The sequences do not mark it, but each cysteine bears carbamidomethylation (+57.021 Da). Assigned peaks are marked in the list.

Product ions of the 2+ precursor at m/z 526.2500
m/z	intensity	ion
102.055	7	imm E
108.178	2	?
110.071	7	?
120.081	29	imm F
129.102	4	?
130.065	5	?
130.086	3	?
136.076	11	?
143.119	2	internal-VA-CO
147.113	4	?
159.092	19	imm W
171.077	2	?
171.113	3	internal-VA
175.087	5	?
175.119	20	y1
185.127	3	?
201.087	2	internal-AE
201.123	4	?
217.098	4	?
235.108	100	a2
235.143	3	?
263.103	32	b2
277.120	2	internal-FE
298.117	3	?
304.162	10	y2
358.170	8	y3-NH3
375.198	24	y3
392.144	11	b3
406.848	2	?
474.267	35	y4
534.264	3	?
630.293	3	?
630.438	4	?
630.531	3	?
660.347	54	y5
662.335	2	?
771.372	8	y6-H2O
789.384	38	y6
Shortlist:
  N[Deamidated]FEWVAER (0.99)
Mods: deamidation on N1; Molecular formula: C48H66N12O15; Theoretical neutral mass: 1050.4771 Da; Mass error: +8.0 ppm; Cleavages seen: 6 of 7; Protein match: Bifunctional phosphoribosylaminoimidazole carboxylase/phosphoribosylaminoimidazole succinocarboxamide synthetase (PAICS, P22234); Taxon: Homo sapiens; Order not shown by the fragments: N1-F2

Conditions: Sample source (organism): Homo sapiens. Proteolysis was carried out with trypsin. Fragmentation used: HCD.